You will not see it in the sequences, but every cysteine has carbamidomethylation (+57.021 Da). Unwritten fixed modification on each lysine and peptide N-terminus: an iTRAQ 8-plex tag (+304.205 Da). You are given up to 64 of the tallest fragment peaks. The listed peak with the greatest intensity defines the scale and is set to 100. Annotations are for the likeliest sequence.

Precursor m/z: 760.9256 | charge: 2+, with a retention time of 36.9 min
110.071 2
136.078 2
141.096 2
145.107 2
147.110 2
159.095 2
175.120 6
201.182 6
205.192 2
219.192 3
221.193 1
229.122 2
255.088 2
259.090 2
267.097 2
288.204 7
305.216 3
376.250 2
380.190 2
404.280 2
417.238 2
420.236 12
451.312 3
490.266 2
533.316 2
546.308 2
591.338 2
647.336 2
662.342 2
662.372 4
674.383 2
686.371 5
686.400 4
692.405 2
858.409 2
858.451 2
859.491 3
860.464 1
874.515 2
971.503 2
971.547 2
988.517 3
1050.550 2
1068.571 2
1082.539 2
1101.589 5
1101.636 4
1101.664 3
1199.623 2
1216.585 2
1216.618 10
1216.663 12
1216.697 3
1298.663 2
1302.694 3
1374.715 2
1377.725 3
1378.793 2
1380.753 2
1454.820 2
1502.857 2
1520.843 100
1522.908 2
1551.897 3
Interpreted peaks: y1 175.120 | y2 288.204 | y3 417.238 | y5 647.336 | y7 859.491 | y8 988.517 | y9 1101.636 | b1 420.236 | b2 533.316 | b3 662.372 | b5 874.515 | y8-17 971.503 | prec 1520.843
Peptide: DLEVITEELR
Probability correct: 0.99
Elemental formula: C59[13C]7H113N16[15N]O23 | Error: -2.2 ppm | Intensity explained: 53% | Bond coverage: 7 of 9 | Protein match: Obg-like ATPase 1 (Ahy_B04g069871, A0A444ZDX5) | Neutral mass: 1519.837 Da

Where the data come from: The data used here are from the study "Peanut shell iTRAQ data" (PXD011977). Derived from Arachis hypogaea. Conditions of this sample: run type: fraction series; material: shell; extract: high-pH reversed-phase peptide fraction; itraq channels: mixed treatment conditions. Digestion: trypsin. Spectra were acquired on TripleTOF 5600.